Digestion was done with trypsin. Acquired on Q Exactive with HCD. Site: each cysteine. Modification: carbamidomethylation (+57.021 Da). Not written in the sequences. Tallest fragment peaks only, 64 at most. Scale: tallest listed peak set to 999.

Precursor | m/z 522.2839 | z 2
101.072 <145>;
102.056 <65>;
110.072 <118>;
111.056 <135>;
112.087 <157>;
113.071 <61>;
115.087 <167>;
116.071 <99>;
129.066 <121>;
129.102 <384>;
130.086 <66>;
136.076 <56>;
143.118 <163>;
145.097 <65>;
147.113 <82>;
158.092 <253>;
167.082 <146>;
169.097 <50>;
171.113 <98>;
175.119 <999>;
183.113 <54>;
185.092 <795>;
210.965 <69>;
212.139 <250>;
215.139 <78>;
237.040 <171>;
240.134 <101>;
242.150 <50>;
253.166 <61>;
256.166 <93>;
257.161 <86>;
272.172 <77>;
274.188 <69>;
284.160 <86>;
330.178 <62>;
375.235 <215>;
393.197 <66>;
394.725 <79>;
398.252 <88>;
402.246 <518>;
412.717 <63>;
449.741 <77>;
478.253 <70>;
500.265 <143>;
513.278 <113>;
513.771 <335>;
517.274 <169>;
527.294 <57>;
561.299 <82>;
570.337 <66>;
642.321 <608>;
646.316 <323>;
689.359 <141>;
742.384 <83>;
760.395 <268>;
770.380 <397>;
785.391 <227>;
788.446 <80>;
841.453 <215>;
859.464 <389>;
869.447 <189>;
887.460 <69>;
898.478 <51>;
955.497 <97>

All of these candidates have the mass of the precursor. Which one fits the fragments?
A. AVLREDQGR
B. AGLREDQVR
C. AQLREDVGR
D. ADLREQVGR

B. Matched b and y ions stand at 3 for A, 12 for B, 2 for C and 2 for D.

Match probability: 0.99
Labelled peaks: 175.119 (y(1)); 642.321 (b(6)); 402.246 (y(3)); 770.380 (b(7)); 513.771 (precursor-NH3++); 646.316 (y(5)); 158.092 (y(1)-NH3); 785.391 (y(6)-NH3); 841.453 (a(8)); 869.447 (b(8)); 517.274 (y(4)); 143.118 (int GL-CO); 112.087 (immonium R-NH3); 101.072 (a(2)); 111.056 (b(2)-H2O); 129.066 (b(2)); 513.278 (precursor-H2O++); 171.113 (int GL); 955.497 (y(8)-NH3); 398.252 (b(4)); 257.161 (y(2)-NH3); 742.384 (a(7)); 449.741 (y(7)-NH3++); 478.253 (y(8)-NH3++); 274.188 (y(2)); 393.197 (y(6)-NH3++); 102.056 (immonium E); 527.294 (b(5)); 898.478 (y(7)-NH3); 242.150 (b(3))